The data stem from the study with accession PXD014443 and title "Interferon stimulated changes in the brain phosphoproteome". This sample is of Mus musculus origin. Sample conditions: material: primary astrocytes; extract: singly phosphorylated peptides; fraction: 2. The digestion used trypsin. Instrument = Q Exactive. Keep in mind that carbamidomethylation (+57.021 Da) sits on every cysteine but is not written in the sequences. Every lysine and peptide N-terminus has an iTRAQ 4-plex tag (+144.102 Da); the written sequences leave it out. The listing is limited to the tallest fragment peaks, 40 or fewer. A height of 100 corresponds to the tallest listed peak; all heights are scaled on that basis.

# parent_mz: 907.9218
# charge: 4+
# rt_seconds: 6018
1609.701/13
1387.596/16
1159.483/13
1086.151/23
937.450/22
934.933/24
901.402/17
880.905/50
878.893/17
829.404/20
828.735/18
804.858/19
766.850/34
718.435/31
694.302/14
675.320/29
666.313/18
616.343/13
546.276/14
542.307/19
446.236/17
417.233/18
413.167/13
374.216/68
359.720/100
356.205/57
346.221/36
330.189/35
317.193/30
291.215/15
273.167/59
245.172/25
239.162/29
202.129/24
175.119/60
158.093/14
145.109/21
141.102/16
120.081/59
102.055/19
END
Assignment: GATPAEDDEDKDIDLFGSDEEEEDKEAAR (prob. 0.99)
Mods: only the fixed ones
Chemical formula: C142[13C]9H234N37[15N]3O63
Calculated mass: 3627.6549 Da
Precursor mass error: +0.9 ppm
Share of listed intensity explained: 81%
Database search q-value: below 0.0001
Protein match: Elongation factor 1-delta (Eef1d, P57776)
Residues: 145-173
Observed mass: 3627.658 Da
Interpreted peaks: 175.119 is y1, 317.193 is y3, 446.236 is y4, 718.435 is y5, 359.720 is y5^2, 417.233 is y6^2, 546.276 is y8^2, 675.320 is y10^2, 804.858 is y13^2, 934.933 is y15^2, 828.735 is y19^3, 202.129 is b1, 273.167 is b2, 374.216 is b3, 542.307 is b5, 901.402 is b8, 766.850 is b12^2, 880.905 is b14^2, 937.450 is b15^2, 158.093 is y1-NH3, 666.313 is y10-H2O^2, 356.205 is b3-H2O, 245.172 is a2, 346.221 is a3, 413.167 is int(PAED), 616.343 is int(DKDI), 102.055 is imm. E, 120.081 is imm. F, 145.109 is whole tag